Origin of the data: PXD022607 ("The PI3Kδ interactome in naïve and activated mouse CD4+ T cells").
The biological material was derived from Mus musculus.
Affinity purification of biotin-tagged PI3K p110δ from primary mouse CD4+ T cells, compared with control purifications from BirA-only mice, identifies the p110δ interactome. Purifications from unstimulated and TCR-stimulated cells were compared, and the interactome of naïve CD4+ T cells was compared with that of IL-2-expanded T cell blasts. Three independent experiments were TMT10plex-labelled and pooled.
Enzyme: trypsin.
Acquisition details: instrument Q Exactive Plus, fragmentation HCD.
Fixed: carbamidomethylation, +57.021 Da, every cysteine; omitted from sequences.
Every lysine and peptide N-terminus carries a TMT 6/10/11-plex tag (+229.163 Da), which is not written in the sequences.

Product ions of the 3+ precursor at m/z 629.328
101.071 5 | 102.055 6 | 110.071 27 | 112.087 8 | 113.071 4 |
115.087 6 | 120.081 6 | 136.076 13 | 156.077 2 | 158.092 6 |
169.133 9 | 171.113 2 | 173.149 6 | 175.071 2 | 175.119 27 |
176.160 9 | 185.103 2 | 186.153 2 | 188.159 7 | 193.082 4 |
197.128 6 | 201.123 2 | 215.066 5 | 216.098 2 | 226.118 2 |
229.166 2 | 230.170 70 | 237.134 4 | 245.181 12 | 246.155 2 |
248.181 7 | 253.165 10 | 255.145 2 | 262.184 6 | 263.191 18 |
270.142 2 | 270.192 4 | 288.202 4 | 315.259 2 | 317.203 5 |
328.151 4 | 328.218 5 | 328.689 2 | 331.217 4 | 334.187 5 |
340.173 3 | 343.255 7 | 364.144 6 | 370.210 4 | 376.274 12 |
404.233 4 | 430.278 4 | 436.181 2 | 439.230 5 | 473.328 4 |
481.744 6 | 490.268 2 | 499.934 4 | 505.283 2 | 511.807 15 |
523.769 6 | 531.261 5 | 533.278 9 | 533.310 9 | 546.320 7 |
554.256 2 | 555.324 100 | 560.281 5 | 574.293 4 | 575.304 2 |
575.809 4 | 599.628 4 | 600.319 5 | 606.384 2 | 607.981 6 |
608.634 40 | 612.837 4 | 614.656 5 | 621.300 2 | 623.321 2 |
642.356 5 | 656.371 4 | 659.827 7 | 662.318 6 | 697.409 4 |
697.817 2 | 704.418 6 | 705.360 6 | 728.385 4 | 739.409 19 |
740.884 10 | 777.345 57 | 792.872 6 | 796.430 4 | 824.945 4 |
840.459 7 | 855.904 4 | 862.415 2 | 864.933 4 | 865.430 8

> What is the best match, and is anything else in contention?
SSEEDLRTPPRPVSS
Posterior probability: 99%

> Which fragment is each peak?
{"E immonium": 102.055, "R-NH3 immonium": 112.087, "y2-H2O": 175.071, "y2": 193.082, "cleaved tag": 230.170, "b1": 317.203, "y7++": 370.210, "b2": 404.233, "y9-NH3++": 490.268, "a3": 505.283, "b7++": 523.769, "b3": 533.278, "y10-H2O++": 546.320, "y10++": 555.324, "b8++": 574.293, "y11++": 612.837, "y6": 642.356, "b4": 662.318, "y7": 739.409, "b11-NH3++": 740.884, "b5": 777.345, "y8": 840.459}